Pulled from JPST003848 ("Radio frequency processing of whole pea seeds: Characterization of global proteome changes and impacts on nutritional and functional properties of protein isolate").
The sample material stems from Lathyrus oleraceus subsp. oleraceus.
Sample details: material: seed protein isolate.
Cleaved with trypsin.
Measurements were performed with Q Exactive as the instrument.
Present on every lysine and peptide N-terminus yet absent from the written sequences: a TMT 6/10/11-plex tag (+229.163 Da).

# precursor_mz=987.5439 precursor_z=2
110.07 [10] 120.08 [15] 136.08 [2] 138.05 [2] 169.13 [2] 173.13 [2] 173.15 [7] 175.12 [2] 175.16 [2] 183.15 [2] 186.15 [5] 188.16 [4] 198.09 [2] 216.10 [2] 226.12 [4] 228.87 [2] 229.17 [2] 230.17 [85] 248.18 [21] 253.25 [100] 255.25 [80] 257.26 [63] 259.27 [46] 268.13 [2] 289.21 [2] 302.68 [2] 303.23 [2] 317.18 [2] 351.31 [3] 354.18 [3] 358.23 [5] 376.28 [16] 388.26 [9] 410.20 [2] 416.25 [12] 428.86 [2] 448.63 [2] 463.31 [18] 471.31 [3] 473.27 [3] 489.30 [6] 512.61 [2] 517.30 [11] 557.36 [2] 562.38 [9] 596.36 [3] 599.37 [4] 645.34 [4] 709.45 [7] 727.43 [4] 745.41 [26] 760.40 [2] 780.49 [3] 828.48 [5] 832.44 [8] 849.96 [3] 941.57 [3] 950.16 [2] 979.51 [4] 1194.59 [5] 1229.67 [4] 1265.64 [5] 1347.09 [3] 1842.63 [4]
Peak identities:
* 120.08 = imm. F
* 230.17 = cleaved tag
* 376.28 = y1
* 388.26 = a1
* 416.25 = b1
* 463.31 = y2
* 489.30 = a2
* 517.30 = b2
* 562.38 = y3
* 709.45 = y4
* 745.41 = b4
* 780.49 = y5
* 832.44 = b5
* 979.51 = b6
* 1194.59 = b8
* 1229.67 = y9
* 1265.64 = b9
Putative peptide: WTLDSFTNAFVSK (confidence 99%)
Precursor error: +3.5 ppm
Explained intensity: 36%
Cleavages seen: 10 of 12
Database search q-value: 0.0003
Taxon: Pisum sativum